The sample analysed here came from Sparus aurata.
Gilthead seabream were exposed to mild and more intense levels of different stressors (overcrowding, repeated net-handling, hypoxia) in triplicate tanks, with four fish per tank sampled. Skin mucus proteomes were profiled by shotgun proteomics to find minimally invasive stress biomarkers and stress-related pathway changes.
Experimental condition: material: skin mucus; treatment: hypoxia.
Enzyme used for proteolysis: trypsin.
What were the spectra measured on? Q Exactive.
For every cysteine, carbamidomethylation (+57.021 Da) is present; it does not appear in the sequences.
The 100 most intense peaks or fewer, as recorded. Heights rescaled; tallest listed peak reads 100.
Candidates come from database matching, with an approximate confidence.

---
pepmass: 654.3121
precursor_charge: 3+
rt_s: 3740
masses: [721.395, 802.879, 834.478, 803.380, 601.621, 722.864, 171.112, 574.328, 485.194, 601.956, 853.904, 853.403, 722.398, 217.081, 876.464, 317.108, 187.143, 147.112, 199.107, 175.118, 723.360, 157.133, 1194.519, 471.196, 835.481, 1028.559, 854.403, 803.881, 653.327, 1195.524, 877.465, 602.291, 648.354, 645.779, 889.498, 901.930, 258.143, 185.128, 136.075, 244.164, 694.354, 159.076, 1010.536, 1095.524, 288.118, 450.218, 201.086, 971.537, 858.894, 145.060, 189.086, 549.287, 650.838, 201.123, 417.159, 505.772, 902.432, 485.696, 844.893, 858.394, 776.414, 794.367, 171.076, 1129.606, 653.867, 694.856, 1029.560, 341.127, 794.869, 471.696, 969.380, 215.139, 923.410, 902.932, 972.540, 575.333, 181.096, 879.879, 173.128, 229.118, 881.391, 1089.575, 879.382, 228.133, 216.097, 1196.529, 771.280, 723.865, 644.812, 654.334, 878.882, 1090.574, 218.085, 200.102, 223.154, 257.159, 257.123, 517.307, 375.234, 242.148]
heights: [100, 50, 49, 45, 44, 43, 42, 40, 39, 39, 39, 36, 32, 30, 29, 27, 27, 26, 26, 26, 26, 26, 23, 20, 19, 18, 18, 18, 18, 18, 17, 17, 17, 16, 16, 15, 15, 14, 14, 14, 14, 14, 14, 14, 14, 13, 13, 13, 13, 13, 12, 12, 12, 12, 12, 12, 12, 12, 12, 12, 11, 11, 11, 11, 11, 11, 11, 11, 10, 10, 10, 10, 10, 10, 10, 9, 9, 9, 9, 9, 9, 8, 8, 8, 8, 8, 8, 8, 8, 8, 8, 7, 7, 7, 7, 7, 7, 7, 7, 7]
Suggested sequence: SAPTCGSGNTGHIFGAATVR (99%)
Share of listed intensity explained: 50%
Protein: Eosinophil peroxidase-like (LOC115581872, A0A671V1D3)
Species: Sparus aurata
Fragment ions:
y7: 721.395
y16++: 802.879
y8: 834.478
y16++ M+1: 803.380
y18+++: 601.621
y15++: 722.864
y6: 574.328
y18+++ M+1: 601.956
y17++ M+1: 853.904
y17++: 853.403
y7 M+1: 722.398
y1: 175.118
y15++ M+1: 723.360
y8 M+1: 835.481
y10: 1028.559
y17++ M+2: 854.403
y16++ M+2: 803.881
y18+++ M+2: 602.291
y18++: 901.930
y14++: 694.354
b2: 159.076
y9: 971.537
y13++: 650.838
y18++ M+1: 902.432
y17-NH3++: 844.893
y16-NH3++: 794.367
y11: 1129.606
y14++ M+1: 694.856
y10 M+1: 1029.560
y16-NH3++ M+1: 794.869
y18++ M+2: 902.932
y9 M+1: 972.540
y6 M+1: 575.333
a3: 228.133
y15++ M+2: 723.865
int. GAA: 200.102
y2-NH3: 257.159
y5: 517.307
y3: 375.234